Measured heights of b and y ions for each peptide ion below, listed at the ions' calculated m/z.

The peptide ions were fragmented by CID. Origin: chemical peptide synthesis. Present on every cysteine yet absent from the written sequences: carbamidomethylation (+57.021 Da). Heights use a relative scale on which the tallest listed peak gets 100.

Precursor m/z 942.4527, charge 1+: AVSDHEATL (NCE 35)
510.2307|17 b5
570.2882|14 y5
639.2733|69 b6
685.3151|6 y6
710.3104|100 b7
772.3472|18 y7
811.3581|89 b8

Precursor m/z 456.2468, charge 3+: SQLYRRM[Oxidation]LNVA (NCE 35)
189.1234|1 y2
216.0979|6 b2
329.1819|1 b3
438.2476|9 y7^2
519.7793|8 y8^2
532.7871|2 b8^2
576.3214|30 y9^2
589.8086|45 b9^2
639.3428|100 b10^2
640.3506|20 y10^2

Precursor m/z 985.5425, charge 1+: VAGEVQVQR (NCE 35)
357.1768|8 b4
402.2459|3 y3
456.2453|8 b5
530.3045|6 y4
584.3038|26 b6
629.3729|100 y5
683.3723|17 b7
758.4155|4 y6
811.4308|8 b8
815.4370|14 y7
886.4741|7 y8

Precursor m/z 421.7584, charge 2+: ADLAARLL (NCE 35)
132.1019|4 y1
187.0713|12 b2
245.1860|9 y2
272.1843|5 y5^2
300.1554|36 b3
328.7263|53 y6^2
356.2110|6 b7^2
371.1925|38 b4
386.2398|3 y7^2
401.2871|18 y3
442.2296|9 b5
472.3242|100 y4
543.3613|75 y5
598.3307|12 b6
656.4454|32 y6
711.4148|17 b7
771.4723|1 y7

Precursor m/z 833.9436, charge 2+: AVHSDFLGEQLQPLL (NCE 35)
342.2387|34 y3
470.2973|4 y4
583.3813|1 y5
599.2986|2 b11^2
657.2991|3 b6
663.3279|6 b12^2
711.4399|26 y6
768.3963|42 b14^2
770.3832|9 b7
897.5040|4 y8
956.4472|9 b9
1010.5881|2 y9
1084.5059|7 b10
1197.5898|16 b11
1325.6484|100 b12

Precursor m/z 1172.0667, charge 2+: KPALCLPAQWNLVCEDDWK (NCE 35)
333.1921|9 y2
410.2762|5 b4
448.2191|12 y3
490.2733|1 b9^2
563.2460|10 y4
570.3068|10 b5
583.3130|1 b10^2
589.7610|2 y9^2
640.3344|5 b11^2
682.8006|4 y10^2
683.3909|47 b6
692.2886|9 y5
746.4106|1 b13^2
780.4437|2 b7
830.8749|13 y13^2
851.4808|12 b8
852.3193|50 y6
887.4169|3 y14^2
890.9473|4 b15^2
948.4608|2 b16^2
951.3876|25 y7
967.4322|5 y15^2
979.5394|20 b9
1005.9742|7 b17^2
1023.9742|6 y16^2
1059.4928|5 y17^2
1064.4717|23 y8
1099.0139|6 b18^2
1108.0192|32 y18^2
1178.5146|6 y9
1279.6616|15 b11
1364.5940|31 y10
1392.7456|22 b12
1491.8141|51 b13
1492.6526|40 y11
1563.6897|4 y12
1651.8447|7 b14
1660.7424|100 y13
1773.8265|10 y14
1780.8873|7 b15
1895.9143|15 b16
1933.8572|7 y15